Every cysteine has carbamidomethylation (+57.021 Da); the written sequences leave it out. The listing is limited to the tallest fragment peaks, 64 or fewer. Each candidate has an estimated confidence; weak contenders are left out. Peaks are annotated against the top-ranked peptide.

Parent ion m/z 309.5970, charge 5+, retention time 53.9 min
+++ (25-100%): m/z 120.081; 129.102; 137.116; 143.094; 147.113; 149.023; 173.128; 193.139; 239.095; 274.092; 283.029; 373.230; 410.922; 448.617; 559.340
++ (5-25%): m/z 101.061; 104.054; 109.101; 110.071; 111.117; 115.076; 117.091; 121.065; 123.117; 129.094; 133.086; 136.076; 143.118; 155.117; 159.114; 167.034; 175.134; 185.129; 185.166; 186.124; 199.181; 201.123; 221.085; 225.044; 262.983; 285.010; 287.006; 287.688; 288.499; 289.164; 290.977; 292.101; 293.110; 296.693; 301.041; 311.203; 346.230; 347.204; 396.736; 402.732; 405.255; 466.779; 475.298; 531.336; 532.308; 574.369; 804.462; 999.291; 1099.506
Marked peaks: 347.204: y3 +ATR, 475.298: y4 +K, 574.369: y5 +V, 287.688: y5(2+), 804.462: y7 +TE, 402.732: y7(2+), 466.779: y8(2+) +K, 559.340: y10(2+) +GK, 373.230: y10(3+), 410.922: y11(3+) +L, 448.617: y12(3+) +I, 201.123: b2 +TV, 173.128: a2
Leading candidate: TVILGKKTEVKATR - 99%
Chemical formula: C68H126N20O20; Organism: Homo sapiens; Stretches of unproven order: T1-V2, G5-K6, T8-E9, A12-R14

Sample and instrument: This one is from Homo sapiens. Experimental condition: material: FFPE prostate tissue; extract: whole cell protein extract; method: super-SILAC spike-in, SAX fractionation, Q Exactive. The proteins underwent trypsin digestion. The experiment used HCD for fragmentation.